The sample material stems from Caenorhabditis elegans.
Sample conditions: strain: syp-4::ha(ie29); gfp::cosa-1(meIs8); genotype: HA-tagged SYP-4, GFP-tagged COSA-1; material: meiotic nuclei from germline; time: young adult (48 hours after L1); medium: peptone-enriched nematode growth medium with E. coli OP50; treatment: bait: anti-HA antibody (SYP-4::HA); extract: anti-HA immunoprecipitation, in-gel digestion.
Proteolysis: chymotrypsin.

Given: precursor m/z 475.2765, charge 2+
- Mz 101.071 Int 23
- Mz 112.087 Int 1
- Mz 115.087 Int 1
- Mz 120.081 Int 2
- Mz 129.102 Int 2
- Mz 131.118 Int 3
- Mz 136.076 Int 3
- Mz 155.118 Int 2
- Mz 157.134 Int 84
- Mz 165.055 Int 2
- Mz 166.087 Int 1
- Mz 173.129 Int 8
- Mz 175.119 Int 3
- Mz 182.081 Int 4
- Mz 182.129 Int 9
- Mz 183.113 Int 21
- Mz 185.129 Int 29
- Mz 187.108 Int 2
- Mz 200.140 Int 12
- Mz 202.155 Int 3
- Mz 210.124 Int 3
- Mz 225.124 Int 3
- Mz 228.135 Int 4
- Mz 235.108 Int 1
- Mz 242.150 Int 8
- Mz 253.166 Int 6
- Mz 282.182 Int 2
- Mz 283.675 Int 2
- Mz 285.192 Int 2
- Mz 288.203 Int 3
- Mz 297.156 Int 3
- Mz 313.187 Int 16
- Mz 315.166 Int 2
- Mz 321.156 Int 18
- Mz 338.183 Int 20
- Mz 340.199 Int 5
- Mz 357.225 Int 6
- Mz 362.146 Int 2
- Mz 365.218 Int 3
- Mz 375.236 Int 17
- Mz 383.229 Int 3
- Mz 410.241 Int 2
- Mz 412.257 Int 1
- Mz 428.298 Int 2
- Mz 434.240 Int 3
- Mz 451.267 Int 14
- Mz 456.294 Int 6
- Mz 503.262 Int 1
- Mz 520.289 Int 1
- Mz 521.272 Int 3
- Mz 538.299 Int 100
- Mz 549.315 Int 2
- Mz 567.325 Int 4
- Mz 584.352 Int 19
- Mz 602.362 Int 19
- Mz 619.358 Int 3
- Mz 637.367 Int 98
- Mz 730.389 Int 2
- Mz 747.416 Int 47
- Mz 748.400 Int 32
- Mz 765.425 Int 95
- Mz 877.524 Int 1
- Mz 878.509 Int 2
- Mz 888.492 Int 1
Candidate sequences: {"ALQVSIRY": "confident"}
Mods: none; Chemical formula: C43H72N12O12; Precursor mass error: -0.9 ppm; Matched intensity: 80%; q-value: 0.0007; Source protein: Galectin (lec-5, G5EFI4); Residues: 221-228; Measured neutral mass: 948.538 Da; Residues whose order the peaks leave open: none
Fragment matches: [(182.081, "y1 +Y"), (338.183, "y2 +R"), (451.267, "y3 +I"), (538.299, "y4 +S"), (637.367, "y5 +V"), (765.425, "y6 +Q"), (878.509, "y7 +L"), (185.129, "b2 +AL"), (313.187, "b3 +Q"), (412.257, "b4 +V"), (321.156, "y2-NH3"), (434.240, "y3-NH3"), (520.289, "y4-H2O"), (521.272, "y4-NH3"), (619.358, "y5-H2O"), (747.416, "y6-H2O"), (748.400, "y6-NH3"), (157.134, "a2"), (285.192, "a3"), (187.108, "internal VS"), (200.140, "internal QV-CO"), (228.135, "internal QV"), (242.150, "internal LQ"), (297.156, "internal QVS-H2O"), (315.166, "internal QVS"), (357.225, "internal SIR"), (456.294, "internal VSIR"), (101.071, "immonium Q"), (112.087, "immonium R-NH3"), (136.076, "immonium Y")]